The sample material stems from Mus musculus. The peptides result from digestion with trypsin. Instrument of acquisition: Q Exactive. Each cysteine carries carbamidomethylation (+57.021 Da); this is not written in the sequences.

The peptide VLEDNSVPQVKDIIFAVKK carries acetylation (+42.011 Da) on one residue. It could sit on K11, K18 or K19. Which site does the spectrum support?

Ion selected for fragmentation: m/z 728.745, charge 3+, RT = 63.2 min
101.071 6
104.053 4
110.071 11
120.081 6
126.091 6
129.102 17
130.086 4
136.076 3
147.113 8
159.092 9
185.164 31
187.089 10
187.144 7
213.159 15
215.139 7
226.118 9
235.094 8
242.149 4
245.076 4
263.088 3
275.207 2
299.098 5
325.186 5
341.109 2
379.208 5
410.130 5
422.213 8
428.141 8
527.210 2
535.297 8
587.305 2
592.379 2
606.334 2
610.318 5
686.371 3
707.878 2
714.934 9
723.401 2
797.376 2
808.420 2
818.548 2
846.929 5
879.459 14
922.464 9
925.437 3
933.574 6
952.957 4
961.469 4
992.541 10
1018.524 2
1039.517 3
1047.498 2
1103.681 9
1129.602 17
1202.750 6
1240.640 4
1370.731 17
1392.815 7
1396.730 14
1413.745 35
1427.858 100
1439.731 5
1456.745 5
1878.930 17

Looking at y5 at 592.379, y7 at 818.548 and y8 at 933.574, the match is with K11, not with K18. Supporting ion data: y1 at 147.113, y7 at 818.548 and y8 at 933.574. Fit: K11, not K19. The modification is located at K11, i.e. VLEDNSVPQVK(ac)DIIFAVKK.

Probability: 99%
Fragment matches: 147.113: y1, 275.207: y2, 592.379: y5, 818.548: y7, 933.574: y8, 1103.681: y9, 1202.750: y10, 1427.858: y12, 213.159: b2, 129.102: y1-18, 130.086: y1-17, 185.164: a2, 325.186: int VPQ, 610.318: int PQVK(ac)D, 723.401: int PQVK(ac)DI, 101.071: Imm-Q, 120.081: Imm-F, 126.091: Imm-K(ac)-17